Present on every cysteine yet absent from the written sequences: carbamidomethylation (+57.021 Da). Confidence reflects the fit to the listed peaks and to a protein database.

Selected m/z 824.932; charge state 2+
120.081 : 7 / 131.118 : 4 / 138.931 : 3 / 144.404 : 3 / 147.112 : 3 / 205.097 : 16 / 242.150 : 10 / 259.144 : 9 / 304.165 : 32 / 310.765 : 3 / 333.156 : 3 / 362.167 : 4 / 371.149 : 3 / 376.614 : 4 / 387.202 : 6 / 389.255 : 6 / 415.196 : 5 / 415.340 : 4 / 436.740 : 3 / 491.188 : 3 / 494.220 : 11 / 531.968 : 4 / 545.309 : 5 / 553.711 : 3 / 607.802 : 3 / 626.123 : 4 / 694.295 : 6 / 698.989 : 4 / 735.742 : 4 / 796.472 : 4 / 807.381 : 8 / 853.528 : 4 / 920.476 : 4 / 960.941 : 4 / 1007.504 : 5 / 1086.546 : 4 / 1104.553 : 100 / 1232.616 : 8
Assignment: FGVLQPSLIAEGMMR
Match probability: 0.99
Runners-up: none found
Mods: none
Elemental formula: C73H121N19O20S2
Theoretical neutral mass: 1647.8477 Da
Matched intensity: 69%
Precursor neutral mass: 1647.849 Da
Peak annotations:
120.081 : 7 immonium F / 131.118 : 4 unknown / 138.931 : 3 unknown / 144.404 : 3 unknown / 147.112 : 3 unknown / 205.097 : 16 b2 / 242.150 : 10 internal LQ / 259.144 : 9 unknown / 304.165 : 32 b3 / 310.765 : 3 unknown / 333.156 : 3 unknown / 362.167 : 4 unknown / 371.149 : 3 unknown / 376.614 : 4 unknown / 387.202 : 6 unknown / 389.255 : 6 unknown / 415.196 : 5 unknown / 415.340 : 4 unknown / 436.740 : 3 unknown / 491.188 : 3 unknown / 494.220 : 11 y4 / 531.968 : 4 unknown / 545.309 : 5 b5 / 553.711 : 3 unknown / 607.802 : 3 y11-H2O++ / 626.123 : 4 unknown / 694.295 : 6 y6 / 698.989 : 4 unknown / 735.742 : 4 unknown / 796.472 : 4 unknown / 807.381 : 8 y7 / 853.528 : 4 unknown / 920.476 : 4 y8 / 960.941 : 4 unknown / 1007.504 : 5 y9 / 1086.546 : 4 y10-H2O / 1104.553 : 100 y10 / 1232.616 : 8 y11

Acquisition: The analysed material came from Sparus aurata. The sample: material: liver; trial: overcrowding; time: 54 days. Enzymatic digestion was performed using trypsin. Instrument of acquisition: Q Exactive.